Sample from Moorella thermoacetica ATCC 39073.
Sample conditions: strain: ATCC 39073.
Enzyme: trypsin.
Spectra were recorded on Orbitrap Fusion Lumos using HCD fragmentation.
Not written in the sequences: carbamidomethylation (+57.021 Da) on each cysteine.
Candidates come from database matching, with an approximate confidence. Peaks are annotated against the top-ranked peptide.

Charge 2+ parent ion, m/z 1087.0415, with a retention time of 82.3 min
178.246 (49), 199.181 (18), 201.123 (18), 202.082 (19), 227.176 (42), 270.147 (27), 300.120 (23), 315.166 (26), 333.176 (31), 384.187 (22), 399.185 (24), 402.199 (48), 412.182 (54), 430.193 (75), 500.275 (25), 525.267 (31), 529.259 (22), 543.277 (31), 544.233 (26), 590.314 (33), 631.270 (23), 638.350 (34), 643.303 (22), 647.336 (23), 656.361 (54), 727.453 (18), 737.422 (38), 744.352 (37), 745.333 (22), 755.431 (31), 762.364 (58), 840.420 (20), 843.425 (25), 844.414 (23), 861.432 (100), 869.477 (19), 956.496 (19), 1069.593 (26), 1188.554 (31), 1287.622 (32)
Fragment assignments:
| m/z | ion |
|---|---|
| 840.420 | y8 |
| 1188.554 | y11 |
| 1287.622 | y12 |
| 844.414 | y16 2+ |
| 270.147 | b3-H2O |
Best hit: STVTPSDVVVANYGDYSASLK [60%]
Observed mass: 2172.068 Da